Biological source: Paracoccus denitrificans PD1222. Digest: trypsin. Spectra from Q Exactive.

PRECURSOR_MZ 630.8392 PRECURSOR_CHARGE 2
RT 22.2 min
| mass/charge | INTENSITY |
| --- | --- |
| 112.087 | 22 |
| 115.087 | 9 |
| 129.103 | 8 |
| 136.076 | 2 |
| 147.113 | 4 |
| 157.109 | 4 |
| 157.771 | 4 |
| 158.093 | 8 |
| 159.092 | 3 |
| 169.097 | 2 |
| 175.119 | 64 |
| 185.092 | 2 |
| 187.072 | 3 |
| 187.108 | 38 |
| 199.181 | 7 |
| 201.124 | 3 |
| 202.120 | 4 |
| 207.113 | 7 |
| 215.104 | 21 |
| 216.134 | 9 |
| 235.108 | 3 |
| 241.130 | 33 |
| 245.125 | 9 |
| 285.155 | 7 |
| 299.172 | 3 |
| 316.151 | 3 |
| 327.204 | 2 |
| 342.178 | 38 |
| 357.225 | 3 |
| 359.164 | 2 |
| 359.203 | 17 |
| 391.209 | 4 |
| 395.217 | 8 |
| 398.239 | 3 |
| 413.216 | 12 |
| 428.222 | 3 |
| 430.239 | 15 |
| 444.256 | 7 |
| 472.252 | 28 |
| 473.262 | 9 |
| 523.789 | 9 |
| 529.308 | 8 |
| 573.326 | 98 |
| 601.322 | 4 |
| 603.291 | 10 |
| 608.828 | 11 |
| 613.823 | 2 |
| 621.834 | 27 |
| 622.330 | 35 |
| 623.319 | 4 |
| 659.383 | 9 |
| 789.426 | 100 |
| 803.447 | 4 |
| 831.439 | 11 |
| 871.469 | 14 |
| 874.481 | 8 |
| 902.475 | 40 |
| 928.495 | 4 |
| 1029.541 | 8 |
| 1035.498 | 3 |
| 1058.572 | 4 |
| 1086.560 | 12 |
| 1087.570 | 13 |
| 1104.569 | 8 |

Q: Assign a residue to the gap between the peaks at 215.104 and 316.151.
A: With a residue mass of 101.048, threonine (T) matches the gap of 101.047.

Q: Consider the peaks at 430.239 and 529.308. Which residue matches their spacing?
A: The spacing of 99.069 matches valine (V), whose residue mass is 99.068.

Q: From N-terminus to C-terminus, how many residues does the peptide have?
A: The peptide has 11 residues.

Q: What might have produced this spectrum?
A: DVTRPYVAPSR
Posterior probability: 99%
Close rivals: nothing close

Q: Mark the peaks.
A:
- 175.119: y_1
- 359.203: y_3
- 430.239: y_4
- 529.308: y_5
- 789.426: y_7
- 395.217: y_7++
- 473.262: y_8++
- 523.789: y_9++
- 573.326: y_10++
- 215.104: b_2
- 316.151: b_3
- 472.252: b_4
- 285.155: b_5++
- 831.439: b_7
- 902.475: b_8
- 1086.560: b_10
- 157.109: y_1-H2O
- 158.093: y_1-NH3
- 245.125: y_2-NH3
- 342.178: y_3-NH3
- 413.216: y_4-NH3
- 928.495: y_8-NH3
- 1029.541: y_9-NH3
- 187.108: a_2
- 444.256: a_4
- 803.447: a_7
- 874.481: a_8
- 621.834: precursor-H2O++
- 622.330: precursor-NH3++
- 169.097: internal AP
- 185.092: internal PS
- 201.124: internal VT
- 357.225: internal VTR
- 112.087: R-NH3 immonium
- 136.076: Y immonium
- 1087.570: b_10 M+1

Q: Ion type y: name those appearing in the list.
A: y1, y3, y4, y5, y7, y8, y9 and y10.

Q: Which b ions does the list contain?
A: b2, b3, b4, b5, b7, b8 and b10.